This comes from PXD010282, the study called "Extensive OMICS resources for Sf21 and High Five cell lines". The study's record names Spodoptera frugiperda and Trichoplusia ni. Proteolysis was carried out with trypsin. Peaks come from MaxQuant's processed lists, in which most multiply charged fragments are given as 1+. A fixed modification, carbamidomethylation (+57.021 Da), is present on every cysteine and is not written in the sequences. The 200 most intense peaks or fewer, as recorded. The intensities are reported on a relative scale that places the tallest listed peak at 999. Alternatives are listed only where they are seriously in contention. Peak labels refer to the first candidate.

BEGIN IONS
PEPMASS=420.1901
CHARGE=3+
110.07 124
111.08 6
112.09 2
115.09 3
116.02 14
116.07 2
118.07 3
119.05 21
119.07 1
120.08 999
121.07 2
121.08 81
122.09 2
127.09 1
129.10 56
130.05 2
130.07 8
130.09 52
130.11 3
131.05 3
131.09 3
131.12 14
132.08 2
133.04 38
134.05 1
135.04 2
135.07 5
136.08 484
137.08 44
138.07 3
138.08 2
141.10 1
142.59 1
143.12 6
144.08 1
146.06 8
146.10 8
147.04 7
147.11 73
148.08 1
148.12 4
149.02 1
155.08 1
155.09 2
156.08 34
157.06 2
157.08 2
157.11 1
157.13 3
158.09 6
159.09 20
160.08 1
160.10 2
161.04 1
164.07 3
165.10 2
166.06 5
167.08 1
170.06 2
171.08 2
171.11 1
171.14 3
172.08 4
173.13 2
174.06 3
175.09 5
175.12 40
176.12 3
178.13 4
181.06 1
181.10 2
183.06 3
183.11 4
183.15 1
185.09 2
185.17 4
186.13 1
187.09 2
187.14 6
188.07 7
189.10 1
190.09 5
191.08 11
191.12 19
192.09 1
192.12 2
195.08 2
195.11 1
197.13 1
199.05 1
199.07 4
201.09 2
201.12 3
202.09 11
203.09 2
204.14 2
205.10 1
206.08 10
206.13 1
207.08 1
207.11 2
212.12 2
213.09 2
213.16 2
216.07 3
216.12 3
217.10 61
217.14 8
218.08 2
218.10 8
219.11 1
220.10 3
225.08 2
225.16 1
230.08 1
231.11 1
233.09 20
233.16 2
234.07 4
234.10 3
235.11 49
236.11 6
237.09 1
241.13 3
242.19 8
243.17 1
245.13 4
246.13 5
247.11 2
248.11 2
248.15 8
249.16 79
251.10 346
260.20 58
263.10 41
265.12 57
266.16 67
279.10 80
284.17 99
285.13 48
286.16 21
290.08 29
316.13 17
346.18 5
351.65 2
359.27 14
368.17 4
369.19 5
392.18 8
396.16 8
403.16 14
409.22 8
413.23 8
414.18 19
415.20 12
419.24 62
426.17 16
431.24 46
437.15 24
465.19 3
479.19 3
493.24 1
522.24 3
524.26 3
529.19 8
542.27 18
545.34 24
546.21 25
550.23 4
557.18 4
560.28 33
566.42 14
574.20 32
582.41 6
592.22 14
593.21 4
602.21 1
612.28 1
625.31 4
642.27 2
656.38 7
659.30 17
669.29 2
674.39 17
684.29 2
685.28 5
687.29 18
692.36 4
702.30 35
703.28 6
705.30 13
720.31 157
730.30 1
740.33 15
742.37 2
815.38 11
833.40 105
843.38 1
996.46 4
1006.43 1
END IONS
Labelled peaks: 147.11 y1, 284.17 y2, 142.59 y2^2+, 431.24 y3, 216.12 y3^2+, 560.28 y4, 720.31 y5, 833.40 y6, 996.46 y7, 263.10 b2, 426.17 b3, 129.10 y1-18, 130.09 y1-17, 266.16 y2-18, 413.23 y3-18, 542.27 y4-18, 702.30 y5-18, 703.28 y5-17, 351.65 y5-18^2+, 815.38 y6-18, 235.11 a2, 251.10 internal DY-28, 279.10 internal DY, 285.13 internal FH, 290.08 internal CE, 392.18 internal DYL, 403.16 internal LCE, 414.18 internal EFH, 437.15 internal CEF, 550.23 internal LCEF, 574.20 internal CEFH, 110.07 imm(H), 120.08 imm(F), 133.04 imm(C(cam)), 136.08 imm(Y), 111.08 imm(H) isotope, 121.08 imm(F) isotope, 122.09 imm(F) 2nd isotope, 131.09 y1-17 isotope, 134.05 imm(C(cam)) isotope, 137.08 imm(Y) isotope, 138.08 imm(Y) 2nd isotope, 148.12 y1 isotope, 236.11 a2 isotope
Leading candidate: FDYLCEFHK - 0.99
Backbone bonds with an ion: 7 of 8
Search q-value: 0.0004